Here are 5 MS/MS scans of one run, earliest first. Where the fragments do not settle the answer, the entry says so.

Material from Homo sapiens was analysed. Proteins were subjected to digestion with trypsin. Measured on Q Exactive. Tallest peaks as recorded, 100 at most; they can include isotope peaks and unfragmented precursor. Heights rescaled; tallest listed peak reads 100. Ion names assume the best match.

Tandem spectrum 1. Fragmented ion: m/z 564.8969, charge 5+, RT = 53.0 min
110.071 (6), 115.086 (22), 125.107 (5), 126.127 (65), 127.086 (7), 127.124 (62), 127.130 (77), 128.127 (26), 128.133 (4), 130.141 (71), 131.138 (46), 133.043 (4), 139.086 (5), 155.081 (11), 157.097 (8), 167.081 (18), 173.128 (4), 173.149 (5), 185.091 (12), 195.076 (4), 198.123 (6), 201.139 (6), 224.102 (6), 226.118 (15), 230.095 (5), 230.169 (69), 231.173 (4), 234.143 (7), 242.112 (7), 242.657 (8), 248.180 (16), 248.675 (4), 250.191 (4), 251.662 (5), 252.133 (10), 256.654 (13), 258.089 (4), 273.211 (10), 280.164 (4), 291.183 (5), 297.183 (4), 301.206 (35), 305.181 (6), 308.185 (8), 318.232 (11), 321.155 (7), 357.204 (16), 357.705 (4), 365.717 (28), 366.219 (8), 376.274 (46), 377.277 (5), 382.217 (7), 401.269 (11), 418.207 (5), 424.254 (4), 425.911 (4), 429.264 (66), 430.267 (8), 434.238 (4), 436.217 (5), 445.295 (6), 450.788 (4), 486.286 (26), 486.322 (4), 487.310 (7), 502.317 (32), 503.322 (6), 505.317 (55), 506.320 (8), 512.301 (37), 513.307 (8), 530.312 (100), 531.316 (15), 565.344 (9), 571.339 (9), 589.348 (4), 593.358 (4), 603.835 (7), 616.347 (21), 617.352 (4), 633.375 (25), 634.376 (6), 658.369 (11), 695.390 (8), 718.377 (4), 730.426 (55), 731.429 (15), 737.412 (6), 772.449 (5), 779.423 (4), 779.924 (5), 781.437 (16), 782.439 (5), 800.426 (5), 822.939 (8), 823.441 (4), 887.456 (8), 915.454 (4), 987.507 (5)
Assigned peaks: y1 +K[TMT6plex] at 376.27, y2 +E at 505.32, y3 +Q at 633.38, y4 +P at 730.43, y4++ at 365.72, y6 +PC[Carbamidomethyl] at 987.51, b1 +[TMT6plex]-A at 301.21, b2 +Q at 429.26, b3 +T at 530.31, b6 +PPG at 781.44, y2-H2O at 487.31, y3-NH3 at 616.35, y3-H2O++ at 308.19, y4-NH3++ at 357.20, y10-H3PO4++ at 779.42, y11-H3PO4++ at 822.94, b3-H2O at 512.30, a1 at 273.21, a2 at 401.27, a3 at 502.32, internal PG-CO at 127.09, internal PG at 155.08, internal PS-CO at 157.10, internal PS-H2O at 167.08, internal PS at 185.09, internal PQ-CO at 198.12, internal GPS-H2O at 224.10, internal PQ at 226.12, internal PC[Carbamidomethyl]-CO at 230.10, internal GPS at 242.11, internal PPG at 252.13, internal PC[Carbamidomethyl] at 258.09, internal PPGPS at 436.22, internal SK[TMT6plex] at 445.30, internal SGSK[TMT6plex] at 589.35, C(cam) immonium at 133.04, cleaved tag at 230.17, reporter at 126.13, reporter at 127.12, reporter at 127.13, reporter at 128.13, reporter at 128.13, reporter at 130.14, reporter at 131.14, cleaved tag isotope at 231.17, y4-NH3++ isotope at 357.71, y4++ isotope at 366.22, y1 isotope at 377.28, b2 isotope at 430.27, a3 isotope at 503.32, y2 isotope at 506.32, b3-H2O isotope at 513.31, b3 isotope at 531.32, y3-NH3 isotope at 617.35, y3 isotope at 634.38, y4 isotope at 731.43, y10-H3PO4++ isotope at 779.92, b6 isotope at 782.44, y11-H3PO4++ isotope at 823.44
Top candidate: [TMT6plex]-AQTPPGPSLSGSK[TMT6plex]S[Phospho]PC[Carbamidomethyl]PQEK[TMT6plex]
Confidence in the match: 0.80
Also possible: [TMT6plex]-AQTPPGPSLSGS[Phospho]K[TMT6plex]SPC[Carbamidomethyl]PQEK[TMT6plex] (0.15)
Same sequence; the site is what is uncertain.
Protein: Serine/arginine repetitive matrix protein 2 (SRRM2, Q9UQ35)
Location: 1001-1020
Taxon: Homo sapiens

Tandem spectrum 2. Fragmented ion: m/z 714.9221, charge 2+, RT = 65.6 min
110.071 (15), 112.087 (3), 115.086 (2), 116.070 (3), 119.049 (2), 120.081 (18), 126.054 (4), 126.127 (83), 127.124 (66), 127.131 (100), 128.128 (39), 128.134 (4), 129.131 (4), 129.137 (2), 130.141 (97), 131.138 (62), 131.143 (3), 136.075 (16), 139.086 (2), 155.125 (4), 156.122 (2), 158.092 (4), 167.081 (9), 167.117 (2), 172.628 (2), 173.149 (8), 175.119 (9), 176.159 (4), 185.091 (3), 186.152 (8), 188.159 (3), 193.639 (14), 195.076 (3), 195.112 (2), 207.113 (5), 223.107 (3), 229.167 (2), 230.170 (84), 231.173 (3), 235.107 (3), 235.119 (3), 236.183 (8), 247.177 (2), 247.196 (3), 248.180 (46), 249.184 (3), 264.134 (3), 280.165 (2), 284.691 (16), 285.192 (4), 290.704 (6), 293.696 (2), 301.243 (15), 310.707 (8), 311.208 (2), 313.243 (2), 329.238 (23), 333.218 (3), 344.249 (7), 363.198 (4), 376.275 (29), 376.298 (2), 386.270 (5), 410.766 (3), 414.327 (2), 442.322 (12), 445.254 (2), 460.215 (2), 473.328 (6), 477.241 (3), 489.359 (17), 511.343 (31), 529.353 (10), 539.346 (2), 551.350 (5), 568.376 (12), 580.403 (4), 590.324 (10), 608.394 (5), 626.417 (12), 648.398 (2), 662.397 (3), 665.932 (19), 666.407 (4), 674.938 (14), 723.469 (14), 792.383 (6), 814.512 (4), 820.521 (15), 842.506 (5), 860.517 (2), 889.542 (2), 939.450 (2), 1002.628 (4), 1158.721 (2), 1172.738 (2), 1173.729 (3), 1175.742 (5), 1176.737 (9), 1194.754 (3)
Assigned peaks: y1 +K[TMT6plex] at 376.28, y2 +I at 489.36, y3 +H at 626.42, y4 +P at 723.47, y5 +P at 820.52, y5++ at 410.77, b1 +[TMT6plex]-V at 329.24, b2 +L at 442.32, y6-H3PO4 at 889.54, y7-H3PO4 at 1002.63, b3-H3PO4 at 511.34, b4-H3PO4 at 608.39, b6-H3PO4 at 842.51, a1 at 301.24, a2 at 414.33, precursor-H3PO4++ at 665.93, internal PPHI at 445.25, H immonium at 110.07, cleaved tag at 230.17, reporter at 126.13, reporter at 127.12, reporter at 127.13, reporter at 128.13, reporter at 128.13, reporter at 129.13, reporter at 129.14, reporter at 130.14, reporter at 131.14, reporter at 131.14, cleaved tag isotope at 231.17
Top candidate: [TMT6plex]-VLS[Phospho]PPHIK[TMT6plex]
Confidence in the match: 0.99
Also possible: -
Chemical formula: C58[13C]8H112N13[15N]2O17P
Precursor mass error: -0.8 ppm
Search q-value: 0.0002
Protein: Ubiquitin-associated protein 1 (UBAP1, Q9NZ09)
Location: 144-151
Taxon: Homo sapiens
Order taken from the database: none

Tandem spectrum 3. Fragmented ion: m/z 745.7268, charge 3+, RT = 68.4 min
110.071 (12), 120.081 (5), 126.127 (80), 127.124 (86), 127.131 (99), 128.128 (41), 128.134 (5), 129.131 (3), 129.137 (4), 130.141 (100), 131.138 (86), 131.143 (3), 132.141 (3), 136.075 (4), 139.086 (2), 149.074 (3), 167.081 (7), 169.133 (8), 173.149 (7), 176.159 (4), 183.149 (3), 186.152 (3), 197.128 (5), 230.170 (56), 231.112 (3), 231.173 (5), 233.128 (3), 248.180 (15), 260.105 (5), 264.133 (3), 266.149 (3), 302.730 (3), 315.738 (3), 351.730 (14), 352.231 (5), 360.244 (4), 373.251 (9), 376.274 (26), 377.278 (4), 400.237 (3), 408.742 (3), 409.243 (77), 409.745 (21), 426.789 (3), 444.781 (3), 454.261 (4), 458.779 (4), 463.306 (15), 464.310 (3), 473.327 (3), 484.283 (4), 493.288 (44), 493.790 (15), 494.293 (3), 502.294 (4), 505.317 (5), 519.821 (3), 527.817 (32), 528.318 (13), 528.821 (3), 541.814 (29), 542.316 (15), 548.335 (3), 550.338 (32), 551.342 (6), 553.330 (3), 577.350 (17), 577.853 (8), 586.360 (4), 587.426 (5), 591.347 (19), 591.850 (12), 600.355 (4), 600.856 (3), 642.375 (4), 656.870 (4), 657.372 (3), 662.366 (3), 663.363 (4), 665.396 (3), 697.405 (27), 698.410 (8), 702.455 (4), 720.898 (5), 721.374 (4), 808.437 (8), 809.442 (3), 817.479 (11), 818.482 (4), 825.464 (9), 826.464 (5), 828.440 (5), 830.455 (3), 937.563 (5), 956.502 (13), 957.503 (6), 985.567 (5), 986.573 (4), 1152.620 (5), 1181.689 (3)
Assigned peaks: y1 +K[TMT6plex] at 376.27, y2 +S at 463.31, y3 +S at 550.34, y4 +F at 697.41, y5 +Q at 825.46, y6 +M at 956.50, y8 +PV at 1152.62, b1 +[TMT6plex]-K[TMT6plex] at 587.43, b2 +D at 702.46, b2++ at 351.73, b3 +D at 817.48, b3++ at 409.24, b4++ +V at 458.78, y5-NH3 at 808.44, b3-H2O++ at 400.24, b5-H3PO4 at 985.57, b5-H3PO4++ at 493.29, b6-H3PO4++ at 541.81, b7-H3PO4 at 1181.69, b7-H3PO4++ at 591.35, b8-H3PO4++ at 656.87, b9-H3PO4++ at 720.90, internal PV-CO at 169.13, internal PV at 197.13, internal MQ at 260.11, F immonium at 120.08, cleaved tag at 230.17, reporter at 126.13, reporter at 127.12, reporter at 127.13, reporter at 128.13, reporter at 128.13, reporter at 129.13, reporter at 129.14, reporter at 130.14, reporter at 131.14, reporter at 131.14, reporter isotope at 132.14, cleaved tag isotope at 231.17, b2++ isotope at 352.23, y1 isotope at 377.28, b3++ isotope at 409.75, y2 isotope at 464.31, b5-H3PO4++ isotope at 493.79, b5-H3PO4++ 2nd isotope at 494.29, b6-H3PO4++ isotope at 542.32, y3 isotope at 551.34, b7-H3PO4++ isotope at 591.85, b8-H3PO4++ isotope at 657.37, y4 isotope at 698.41, y5-NH3 isotope at 809.44, b3 isotope at 818.48, y5 isotope at 826.46, y6 isotope at 957.50, b5-H3PO4 isotope at 986.57
Top candidate: [TMT6plex]-K[TMT6plex]DDVS[Phospho]PVMQFSSK[TMT6plex]
Confidence in the match: 0.99
Also possible: -
Chemical formula: C87[13C]12H163N19[15N]3O31PS
Precursor mass error: -1.8 ppm
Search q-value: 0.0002
Protein: Protein-associating with the carboxyl-terminal domain of ezrin (SCYL3, Q8IZE3)
Location: 703-715
Taxon: Homo sapiens
Order taken from the database: P6-V7

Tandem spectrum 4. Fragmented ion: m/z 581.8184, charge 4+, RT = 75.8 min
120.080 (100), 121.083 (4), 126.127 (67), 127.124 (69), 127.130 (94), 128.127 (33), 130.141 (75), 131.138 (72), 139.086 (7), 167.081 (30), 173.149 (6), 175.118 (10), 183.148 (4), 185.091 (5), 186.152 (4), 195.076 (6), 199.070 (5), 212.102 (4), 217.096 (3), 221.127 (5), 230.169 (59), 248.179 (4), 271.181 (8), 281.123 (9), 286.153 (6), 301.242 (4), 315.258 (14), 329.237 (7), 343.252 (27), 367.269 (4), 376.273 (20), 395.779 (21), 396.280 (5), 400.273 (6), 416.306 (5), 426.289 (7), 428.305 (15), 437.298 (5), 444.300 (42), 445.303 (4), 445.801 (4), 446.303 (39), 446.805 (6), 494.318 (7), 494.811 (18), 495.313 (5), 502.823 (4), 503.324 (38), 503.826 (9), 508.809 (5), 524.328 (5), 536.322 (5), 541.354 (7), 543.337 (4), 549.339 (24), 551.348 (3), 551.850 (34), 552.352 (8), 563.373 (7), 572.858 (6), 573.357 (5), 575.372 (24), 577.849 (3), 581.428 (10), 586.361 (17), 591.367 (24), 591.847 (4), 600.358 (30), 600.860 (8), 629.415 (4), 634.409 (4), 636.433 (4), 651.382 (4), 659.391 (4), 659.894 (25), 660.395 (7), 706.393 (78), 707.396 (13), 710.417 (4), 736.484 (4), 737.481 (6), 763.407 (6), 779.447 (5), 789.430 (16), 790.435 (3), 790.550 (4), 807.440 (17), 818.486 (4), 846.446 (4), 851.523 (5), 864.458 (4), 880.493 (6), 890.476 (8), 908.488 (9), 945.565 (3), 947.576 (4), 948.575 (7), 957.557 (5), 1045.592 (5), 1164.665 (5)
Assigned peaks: y1 +K[TMT6plex] at 376.27, y2++ +K[TMT6plex] at 367.27, y3 +G at 790.55, y3++ at 395.78, y4++ +T at 446.30, y5++ +N at 503.32, y6++ +P at 551.85, b1 +[TMT6plex]-L at 343.25, b2 +T at 444.30, b3 +F at 591.37, b4 +D at 706.39, b5 +T at 807.44, b6 +T at 908.49, y4-H2O++ at 437.30, y5-H2O++ at 494.32, y5-NH3++ at 494.81, y6-NH3++ at 543.34, y7-H3PO4++ at 586.36, y8-H3PO4++ at 659.89, y9-H3PO4++ at 710.42, b2-H2O at 426.29, b5-H2O at 789.43, b6-H2O at 890.48, a1 at 315.26, a2 at 416.31, a3 at 563.37, a5 at 779.45, a6 at 880.49, internal PN at 212.10, F immonium at 120.08, cleaved tag at 230.17, reporter at 126.13, reporter at 127.12, reporter at 127.13, reporter at 128.13, reporter at 130.14, reporter at 131.14, F immonium isotope at 121.08, y3++ isotope at 396.28, b2 isotope at 445.30, y4++ isotope at 446.81, y5-NH3++ isotope at 495.31, y5++ isotope at 503.83, y6++ isotope at 552.35, y8-H3PO4++ isotope at 660.40, b4 isotope at 707.40, b5-H2O isotope at 790.44
Top candidate: [TMT6plex]-LTFDTTFS[Phospho]PNTGK[TMT6plex]K[TMT6plex]
Confidence in the match: 0.99
Also possible: -
Chemical formula: C94[13C]12H170N20[15N]3O32P
Precursor mass error: +0.5 ppm
Protein: Non-selective voltage-gated ion channel VDAC2 (VDAC2, P45880)
Location: 108-121
Taxon: Homo sapiens
Order taken from the database: F7-S8

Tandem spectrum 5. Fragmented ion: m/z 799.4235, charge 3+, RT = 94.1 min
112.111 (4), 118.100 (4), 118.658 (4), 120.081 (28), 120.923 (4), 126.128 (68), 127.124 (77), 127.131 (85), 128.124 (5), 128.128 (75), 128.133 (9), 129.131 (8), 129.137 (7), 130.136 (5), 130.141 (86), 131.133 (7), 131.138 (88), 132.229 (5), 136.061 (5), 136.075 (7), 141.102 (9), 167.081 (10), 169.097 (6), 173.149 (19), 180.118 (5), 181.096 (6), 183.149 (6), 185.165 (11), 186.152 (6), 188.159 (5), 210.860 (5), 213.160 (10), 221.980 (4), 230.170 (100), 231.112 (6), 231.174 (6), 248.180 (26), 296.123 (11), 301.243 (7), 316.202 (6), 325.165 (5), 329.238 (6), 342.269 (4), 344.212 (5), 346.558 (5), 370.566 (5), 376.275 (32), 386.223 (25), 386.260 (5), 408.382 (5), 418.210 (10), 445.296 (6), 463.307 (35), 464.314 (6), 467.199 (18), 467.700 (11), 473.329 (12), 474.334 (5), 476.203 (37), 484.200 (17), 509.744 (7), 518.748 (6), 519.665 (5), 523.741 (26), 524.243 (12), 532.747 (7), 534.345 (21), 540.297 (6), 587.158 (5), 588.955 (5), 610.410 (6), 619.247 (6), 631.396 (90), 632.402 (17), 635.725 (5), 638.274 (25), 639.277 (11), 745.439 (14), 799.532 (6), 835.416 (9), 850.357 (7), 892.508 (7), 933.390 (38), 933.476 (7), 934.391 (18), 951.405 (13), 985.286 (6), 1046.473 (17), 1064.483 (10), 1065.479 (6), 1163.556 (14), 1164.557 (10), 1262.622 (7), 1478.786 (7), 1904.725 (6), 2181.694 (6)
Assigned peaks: y1 +K[TMT6plex] at 376.28, y2 +S at 463.31, y3 +A at 534.35, y4 +P at 631.40, y4++ at 316.20, y5 +N at 745.44, y6 +F at 892.51, b2 +[TMT6plex]-SS[Phospho] at 484.20, b4 +PG at 638.27, b6 +PD at 850.36, b7 +T at 951.41, b8 +L at 1064.48, b9 +V at 1163.56, b10 +V at 1262.62, y2-H2O at 445.30, b2-H3PO4 at 386.22, b4-H3PO4 at 540.30, b7-H2O at 933.39, b8-H2O at 1046.47, internal PA-CO at 141.10, internal PA at 169.10, internal LV-CO at 185.17, internal LV at 213.16, F immonium at 120.08, cleaved tag at 230.17, reporter at 126.13, reporter at 127.12, reporter at 127.13, reporter at 128.12, reporter at 128.13, reporter at 128.13, reporter at 129.13, reporter at 129.14, reporter at 130.14, reporter at 130.14, reporter at 131.13, reporter at 131.14, cleaved tag isotope at 231.17, y2 isotope at 464.31, y4 isotope at 632.40, b4 isotope at 639.28, b7-H2O isotope at 934.39, b8 isotope at 1065.48, b9 isotope at 1164.56
Top candidate: [TMT6plex]-SS[Phospho]PGPDTLVVLEFNPASK[TMT6plex]
Confidence in the match: 0.95
Also possible: [TMT6plex]-S[Phospho]SPGPDTLVVLEFNPASK[TMT6plex] (0.05)
Same sequence; the site is what is uncertain.
Chemical formula: C99[13C]8H173N22[15N]2O35P
Precursor mass error: +1.9 ppm
Protein: Katanin-interacting protein (KATNIP, O60303)
Location: 252-269
Taxon: Homo sapiens
Order taken from the database: S1-S2, P3-G4, P5-D6, L11-E12